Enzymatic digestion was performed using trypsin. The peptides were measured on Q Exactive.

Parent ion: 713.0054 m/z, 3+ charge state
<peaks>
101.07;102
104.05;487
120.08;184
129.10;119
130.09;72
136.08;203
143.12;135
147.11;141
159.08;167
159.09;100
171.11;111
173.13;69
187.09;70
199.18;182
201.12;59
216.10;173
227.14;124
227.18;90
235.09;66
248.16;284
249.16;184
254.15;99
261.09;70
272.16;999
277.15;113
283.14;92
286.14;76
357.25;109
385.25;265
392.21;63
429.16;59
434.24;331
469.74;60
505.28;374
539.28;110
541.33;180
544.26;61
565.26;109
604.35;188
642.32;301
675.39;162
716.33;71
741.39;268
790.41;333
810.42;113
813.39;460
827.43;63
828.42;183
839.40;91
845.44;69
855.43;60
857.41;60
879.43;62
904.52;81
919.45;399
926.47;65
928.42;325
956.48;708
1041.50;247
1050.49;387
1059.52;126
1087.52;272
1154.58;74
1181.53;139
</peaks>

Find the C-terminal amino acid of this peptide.
The residue is lysine (K).

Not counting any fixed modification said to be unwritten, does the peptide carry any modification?
None to report.

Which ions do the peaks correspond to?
{"101.07": "imm. Q", "104.05": "imm. M", "129.10": "y(1)-H2O", "130.09": "y(1)-NH3", "143.12": "a(2)", "147.11": "y(1)", "159.09": "imm. W", "171.11": "b(2)", "216.10": "SQ internal", "248.16": "y(2)", "261.09": "ME internal", "286.14": "DAV internal", "434.24": "y(3)", "469.74": "b(9)-H2O(2+)", "505.28": "y(4)", "544.26": "b(10)(2+)", "604.35": "y(5)", "642.32": "b(6)", "675.39": "y(6)", "741.39": "b(7)", "790.41": "y(7)", "810.42": "b(8)-H2O", "828.42": "b(8)", "919.45": "y(8)", "956.48": "b(9)", "1050.49": "y(9)", "1059.52": "a(10)", "1087.52": "b(10)", "1181.53": "y(10)"}

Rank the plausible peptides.
* VAGREEVSQMMEDAVAWTK | 0.99

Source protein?
Oxygen-independent coproporphyrinogen-III oxidase-like protein HemZ (hemZ, Q796V8), residues 382 to 400.

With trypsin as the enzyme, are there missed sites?
Yes; the enzyme missed 1, after R4.